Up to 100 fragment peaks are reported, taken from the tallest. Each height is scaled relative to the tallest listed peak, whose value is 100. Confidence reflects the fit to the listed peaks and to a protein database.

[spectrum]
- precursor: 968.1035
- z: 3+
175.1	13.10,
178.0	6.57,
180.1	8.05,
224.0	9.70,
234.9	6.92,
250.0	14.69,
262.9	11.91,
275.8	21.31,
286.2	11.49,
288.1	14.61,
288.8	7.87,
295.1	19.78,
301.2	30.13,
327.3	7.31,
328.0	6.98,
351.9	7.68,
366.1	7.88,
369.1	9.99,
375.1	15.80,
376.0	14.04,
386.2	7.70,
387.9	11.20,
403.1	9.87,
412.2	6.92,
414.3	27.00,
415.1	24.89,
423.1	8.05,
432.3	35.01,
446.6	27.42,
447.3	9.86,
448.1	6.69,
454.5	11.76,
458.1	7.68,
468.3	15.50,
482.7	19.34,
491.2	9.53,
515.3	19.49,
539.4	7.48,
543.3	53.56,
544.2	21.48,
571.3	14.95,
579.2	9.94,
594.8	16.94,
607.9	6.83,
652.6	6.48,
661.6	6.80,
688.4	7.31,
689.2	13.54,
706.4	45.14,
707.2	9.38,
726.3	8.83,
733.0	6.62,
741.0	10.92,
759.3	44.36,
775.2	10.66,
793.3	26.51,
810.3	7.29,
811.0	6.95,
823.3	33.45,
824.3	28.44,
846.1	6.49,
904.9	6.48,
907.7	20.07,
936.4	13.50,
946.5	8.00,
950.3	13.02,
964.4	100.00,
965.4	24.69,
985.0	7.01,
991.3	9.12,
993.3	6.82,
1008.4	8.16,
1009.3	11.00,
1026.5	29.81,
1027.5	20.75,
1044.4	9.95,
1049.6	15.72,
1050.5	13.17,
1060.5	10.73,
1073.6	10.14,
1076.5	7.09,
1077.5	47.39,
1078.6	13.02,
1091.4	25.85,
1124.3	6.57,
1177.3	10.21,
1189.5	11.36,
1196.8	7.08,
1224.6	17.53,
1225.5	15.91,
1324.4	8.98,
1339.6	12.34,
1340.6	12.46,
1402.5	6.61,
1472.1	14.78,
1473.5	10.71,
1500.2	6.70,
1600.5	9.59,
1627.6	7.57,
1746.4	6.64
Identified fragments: 175.1 = y1+, 288.1 = y2+, 301.2 = b1+, 375.1 = y3+, 386.2 = a2+, 412.2 = y7++, 414.3 = b2+, 432.3 = y4+, 515.3 = a3+, 539.4 = b8++, 543.3 = b3+, 544.2 = b3+ iso1, 579.2 = y5+, 594.8 = y10++, 688.4 = b4-H2O+, 706.4 = b4+, 707.2 = b4+ iso1, 726.3 = y6+, 793.3 = b5+, 823.3 = y7+, 946.5 = b7-H2O+, 964.4 = b7+, 965.4 = b7+ iso1, 993.3 = y9-H3PO4+, 1049.6 = a8+, 1060.5 = b8-NH3+, 1077.5 = b8+, 1078.6 = b8+ iso1, 1091.4 = y9+, 1224.6 = b9+, 1225.5 = b9+ iso1, 1339.6 = b10+, 1340.6 = b10+ iso1, 1627.6 = b12+
Top hit: (tmt)-ALEYSNGIFDC(cam)QSPTS(ph)PFM(ox)GSLR (confidence 90%); (tmt)-ALEYSNGIFDC(cam)QSPT(ph)SPFM(ox)GSLR (confidence 5%)
Formula: C120[13C]4H190N30[15N]O43PS2
Calculated monoisotopic mass: 2901.2917 Da
Matched intensity: 48%
Protein: Liprin-beta-1 (PPFIBP1, Q86W92)
Precursor neutral mass: 2901.289 Da
Order not fixed by the main ion series: N6-G7, C11-Q12, T15-S16

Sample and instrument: Sample origin: Homo sapiens. The sample: material: liver biopsy; clinical group: chronic hepatitis C virus infection; treatment: before and after direct-acting antiviral therapy mixed in TMT plex. Which instrument? Orbitrap Fusion. The fragment scans are low resolution (about ±0.5 m/z).